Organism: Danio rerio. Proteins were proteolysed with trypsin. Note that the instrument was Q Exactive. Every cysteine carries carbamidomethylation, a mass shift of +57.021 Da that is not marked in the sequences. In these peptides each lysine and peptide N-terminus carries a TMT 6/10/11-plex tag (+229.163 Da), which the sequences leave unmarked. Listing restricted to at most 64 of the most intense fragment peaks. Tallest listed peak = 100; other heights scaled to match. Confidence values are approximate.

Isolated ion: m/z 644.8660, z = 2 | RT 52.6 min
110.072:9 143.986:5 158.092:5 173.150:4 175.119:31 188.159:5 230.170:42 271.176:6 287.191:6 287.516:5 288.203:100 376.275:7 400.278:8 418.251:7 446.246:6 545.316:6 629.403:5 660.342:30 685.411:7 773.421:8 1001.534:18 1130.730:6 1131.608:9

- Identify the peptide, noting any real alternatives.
  SEVDLLDIR
Reliability: 0.99

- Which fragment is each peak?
  158.092 (y1-NH3); 175.119 (y1); 230.170 (tag ion); 271.176 (y2-NH3); 288.203 (y2); 418.251 (a2); 446.246 (b2); 545.316 (b3); 629.403 (y5); 660.342 (b4); 773.421 (b5); 1001.534 (b7)

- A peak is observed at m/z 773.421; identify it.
  What appears at m/z 773.421 is b5, namely the first 5 residues (SEVDL), charge 1+.